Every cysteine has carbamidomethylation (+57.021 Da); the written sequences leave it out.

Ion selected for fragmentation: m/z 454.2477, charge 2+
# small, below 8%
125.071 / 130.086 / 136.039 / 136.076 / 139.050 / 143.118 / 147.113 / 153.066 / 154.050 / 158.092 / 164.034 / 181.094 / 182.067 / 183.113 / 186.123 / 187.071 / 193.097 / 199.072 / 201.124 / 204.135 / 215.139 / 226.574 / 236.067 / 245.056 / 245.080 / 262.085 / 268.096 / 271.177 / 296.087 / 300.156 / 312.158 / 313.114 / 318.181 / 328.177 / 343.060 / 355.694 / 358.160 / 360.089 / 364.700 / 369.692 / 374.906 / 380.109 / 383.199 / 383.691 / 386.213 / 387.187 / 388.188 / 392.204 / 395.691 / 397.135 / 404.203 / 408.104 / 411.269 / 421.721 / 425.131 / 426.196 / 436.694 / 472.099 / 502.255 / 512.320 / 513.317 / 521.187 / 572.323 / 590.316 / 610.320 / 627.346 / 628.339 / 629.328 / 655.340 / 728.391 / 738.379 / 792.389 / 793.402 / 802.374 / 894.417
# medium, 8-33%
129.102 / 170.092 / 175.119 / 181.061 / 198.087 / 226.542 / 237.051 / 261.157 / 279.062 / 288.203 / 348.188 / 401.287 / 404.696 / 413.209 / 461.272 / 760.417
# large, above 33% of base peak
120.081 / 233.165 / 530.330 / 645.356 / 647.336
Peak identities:
147.113: y1
204.135: y2
348.188: y4
461.272: y5
590.316: y6
760.417: y8
261.157: b2
318.181: b3
647.336: b6
129.102: y1-H2O
130.086: y1-NH3
186.123: y2-H2O
629.328: b6-H2O
233.165: a2
300.156: int. LGE
387.187: int. GELS
120.081: immonium F
Sequence: FLGELSGGK (very high)
PTMs: none
Monoisotopic mass: 906.4811 Da
Error: -0.3 ppm
Intensity explained: 39%
Bonds covered: 8 of 8
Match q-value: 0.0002
Likely interfering peptide: NM(ox)DEILR, 2+, precursor 453.72. Ions: y1 175.119, b2 262.085, y2 288.203, y3 401.287, y4 530.330, y5 645.356, y6 792.389

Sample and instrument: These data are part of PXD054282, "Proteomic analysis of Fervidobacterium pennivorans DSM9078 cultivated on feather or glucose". The sample was prepared from Fervidobacterium pennivorans DSM 9078. Conditions of this sample: strain: DSM 9078; genome: CP003260. Protease for the digest: trypsin. Acquisition instrument: Orbitrap Exploris 480.